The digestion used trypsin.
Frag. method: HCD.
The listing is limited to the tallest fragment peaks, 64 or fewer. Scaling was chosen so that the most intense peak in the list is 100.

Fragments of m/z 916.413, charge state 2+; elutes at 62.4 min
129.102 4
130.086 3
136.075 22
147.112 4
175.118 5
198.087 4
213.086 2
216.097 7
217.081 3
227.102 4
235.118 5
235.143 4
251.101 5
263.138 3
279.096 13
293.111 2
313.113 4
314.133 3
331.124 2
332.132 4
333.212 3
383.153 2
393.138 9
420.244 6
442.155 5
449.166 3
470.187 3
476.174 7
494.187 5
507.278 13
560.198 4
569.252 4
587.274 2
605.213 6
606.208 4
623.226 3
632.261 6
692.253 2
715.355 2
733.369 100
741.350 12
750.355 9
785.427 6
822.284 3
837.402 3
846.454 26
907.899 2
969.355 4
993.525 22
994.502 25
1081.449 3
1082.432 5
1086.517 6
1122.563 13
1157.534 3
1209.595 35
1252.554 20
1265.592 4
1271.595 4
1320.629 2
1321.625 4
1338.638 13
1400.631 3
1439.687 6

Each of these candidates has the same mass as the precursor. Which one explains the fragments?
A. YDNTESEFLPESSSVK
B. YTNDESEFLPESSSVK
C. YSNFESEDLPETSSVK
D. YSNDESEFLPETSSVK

A: YDNTESEFLPESSSVK.

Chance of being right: 99%
Peaks accounted for: {"y7": 733.37, "y11": 1209.60, "y8": 846.45, "immonium Y": 136.08, "y9": 993.53, "y5": 507.28, "y10": 1122.56, "y12": 1338.64, "b2": 279.10, "b3": 393.14, "internal NT": 216.10, "b4-H2O": 476.17, "y13": 1439.69, "b5-H2O": 605.21, "y4": 420.24, "b9-NH3": 1082.43, "a2": 251.10, "b4": 494.19, "b5-NH3": 606.21, "y1": 147.11, "internal NT-H2O": 198.09, "internal PE": 227.10, "y1-H2O": 129.10, "internal DNT-H2O": 313.11, "b7-NH3": 822.28, "internal PES": 314.13, "b5": 623.23, "y3": 333.21, "b9-H2O": 1081.45, "y1-NH3": 130.09, "internal ES": 217.08, "y7-H2O": 715.36, "b6-H2O": 692.25, "y12-H2O": 1320.63, "internal DNT": 331.12, "parent-NH3++": 907.90}